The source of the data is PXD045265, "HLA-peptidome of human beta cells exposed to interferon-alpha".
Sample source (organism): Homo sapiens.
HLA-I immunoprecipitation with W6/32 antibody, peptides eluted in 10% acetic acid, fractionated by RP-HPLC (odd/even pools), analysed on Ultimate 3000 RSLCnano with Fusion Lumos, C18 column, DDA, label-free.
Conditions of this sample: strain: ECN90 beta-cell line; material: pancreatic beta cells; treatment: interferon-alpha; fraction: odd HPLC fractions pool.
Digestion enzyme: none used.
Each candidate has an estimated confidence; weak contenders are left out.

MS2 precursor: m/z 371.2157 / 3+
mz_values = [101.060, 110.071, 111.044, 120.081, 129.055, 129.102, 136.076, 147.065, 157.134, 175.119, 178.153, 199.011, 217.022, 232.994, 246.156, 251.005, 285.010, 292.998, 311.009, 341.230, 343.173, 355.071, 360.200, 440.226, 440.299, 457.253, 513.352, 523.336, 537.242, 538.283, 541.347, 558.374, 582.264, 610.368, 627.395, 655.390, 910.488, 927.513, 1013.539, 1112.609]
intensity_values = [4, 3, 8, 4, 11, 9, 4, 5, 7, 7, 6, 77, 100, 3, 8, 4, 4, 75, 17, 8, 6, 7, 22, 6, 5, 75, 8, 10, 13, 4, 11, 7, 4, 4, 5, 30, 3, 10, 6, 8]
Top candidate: AIRVTNPNAR (0.99)
Chemical formula: C46H82N18O14
Calculated mass: 1110.6258 Da
Protein: Large ribosomal subunit protein eL32 (RPL32, P62910)
Residues: 119-128
Species: Homo sapiens
Residues whose order the peaks leave open: A1-I2
Annotated peaks:
y4 457.253
b6 655.390
y3 360.200
b5 541.347
y8 927.513
b5-H2O 523.336
y2 246.156
a5 513.352
b3 341.230
a2 157.134
y1 175.119
y3-NH3 343.173
y4-NH3 440.226
a6 627.395
b4 440.299
y8-NH3 910.488